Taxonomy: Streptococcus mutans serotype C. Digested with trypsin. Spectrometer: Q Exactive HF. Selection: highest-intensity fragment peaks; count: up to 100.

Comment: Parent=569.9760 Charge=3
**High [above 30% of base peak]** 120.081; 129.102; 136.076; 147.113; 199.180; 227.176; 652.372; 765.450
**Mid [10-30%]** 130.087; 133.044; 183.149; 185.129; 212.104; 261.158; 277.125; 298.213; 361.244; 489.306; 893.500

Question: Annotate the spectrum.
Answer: 147.11 -> y1 | 361.24 -> y3 | 489.31 -> y4 | 652.37 -> y5 | 765.45 -> y6 | 893.50 -> y7 | 227.18 -> b2 | 298.21 -> b3 | 129.10 -> y1-H2O | 130.09 -> y1-NH3 | 199.18 -> a2 | 185.13 -> int LA | 133.04 -> immonium C(cam) | 136.08 -> immonium Y

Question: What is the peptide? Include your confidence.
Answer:
  ILAAASC(cam)QQLYQTLK [very high]

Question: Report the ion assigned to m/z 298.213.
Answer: m/z 298.213: b3, the first 3 residues (ILA), charge 1+.